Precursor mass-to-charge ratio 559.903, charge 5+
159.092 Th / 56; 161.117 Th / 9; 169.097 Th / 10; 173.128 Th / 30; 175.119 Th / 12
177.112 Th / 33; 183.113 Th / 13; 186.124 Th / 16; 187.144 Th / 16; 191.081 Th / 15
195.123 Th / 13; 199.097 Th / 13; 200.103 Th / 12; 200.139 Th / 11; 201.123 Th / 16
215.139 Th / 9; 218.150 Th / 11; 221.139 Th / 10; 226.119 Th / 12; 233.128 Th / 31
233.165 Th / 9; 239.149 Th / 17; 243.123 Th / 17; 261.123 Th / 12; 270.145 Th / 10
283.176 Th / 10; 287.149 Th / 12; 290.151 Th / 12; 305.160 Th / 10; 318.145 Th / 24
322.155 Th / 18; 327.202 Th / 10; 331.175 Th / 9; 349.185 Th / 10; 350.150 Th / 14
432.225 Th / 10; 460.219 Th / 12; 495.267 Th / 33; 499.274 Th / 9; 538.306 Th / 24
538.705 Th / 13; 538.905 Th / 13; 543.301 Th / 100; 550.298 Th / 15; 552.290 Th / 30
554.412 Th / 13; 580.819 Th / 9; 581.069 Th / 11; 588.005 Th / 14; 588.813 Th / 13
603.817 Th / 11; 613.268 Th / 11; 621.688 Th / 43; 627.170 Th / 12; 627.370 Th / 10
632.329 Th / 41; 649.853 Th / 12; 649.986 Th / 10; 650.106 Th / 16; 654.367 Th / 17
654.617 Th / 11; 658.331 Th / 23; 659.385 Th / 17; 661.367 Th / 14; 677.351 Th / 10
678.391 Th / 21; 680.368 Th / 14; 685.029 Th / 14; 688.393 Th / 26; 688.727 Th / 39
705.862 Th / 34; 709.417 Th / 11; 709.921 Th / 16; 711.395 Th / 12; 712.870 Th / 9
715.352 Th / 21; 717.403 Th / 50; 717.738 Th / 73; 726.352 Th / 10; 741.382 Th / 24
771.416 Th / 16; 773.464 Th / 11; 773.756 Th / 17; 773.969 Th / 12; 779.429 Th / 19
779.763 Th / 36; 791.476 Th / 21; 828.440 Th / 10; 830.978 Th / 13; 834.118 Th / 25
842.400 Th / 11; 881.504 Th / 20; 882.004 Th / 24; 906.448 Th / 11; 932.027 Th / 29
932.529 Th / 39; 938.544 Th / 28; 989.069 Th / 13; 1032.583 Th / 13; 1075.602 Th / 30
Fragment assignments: 218.150 y2 | 183.113 y3^2 | 550.298 y5 | 678.391 y6 | 791.476 y7 | 938.544 y8 | 1075.602 y9 | 538.306 y9^2 | 709.417 y12^2 | 773.464 y13^2 | 830.978 y14^2 | 881.504 y15^2 | 588.005 y15^3 | 932.027 y16^2 | 621.688 y16^3 | 659.385 y17^3 | 688.393 y18^3 | 717.403 y19^3 | 779.429 y20^3 | 200.103 b3 | 460.219 b5 | 200.139 y2-18 | 201.123 y2-17 | 661.367 y6-17 | 432.225 a5 | 226.119 AGP internal | 318.145 GPY internal | 159.092 Imm-W | 688.727 y18^3+i | 709.921 y12^2+i | 717.738 y19^3+i | 773.969 y13^2+i | 779.763 y20^3+i | 882.004 y15^2+i | 932.529 y16^2+i
Assignment: AAGPYWSSLTTDKTKLHFLKANFAK (firm, 99%)
Matched intensity: 43%; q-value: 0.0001; Source protein: Cytosolic Prostaglandin E synthase (cPges, Q9VH95); Residues: 87-111; Neutral mass: 2794.479 Da; Order not fixed by the main ion series: A1-G3, P4-Y5, T14-L16, A21-N22, A24-K25

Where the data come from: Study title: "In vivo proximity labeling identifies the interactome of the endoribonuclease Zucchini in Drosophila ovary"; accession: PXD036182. The sample derives from Drosophila melanogaster. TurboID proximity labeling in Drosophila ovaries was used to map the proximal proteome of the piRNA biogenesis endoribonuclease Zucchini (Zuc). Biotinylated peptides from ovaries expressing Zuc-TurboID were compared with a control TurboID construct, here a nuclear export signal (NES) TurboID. Recorded for this sample: material: ovary; genotype: transgenic Zucchini-TurboID; treatment: bait: Zucchini-TurboID; extract: streptavidin-enriched biotinylated peptides. The proteins were cleaved with trypsin. The mass spectrometer used was Orbitrap Eclipse, with HCD as the fragmentation method.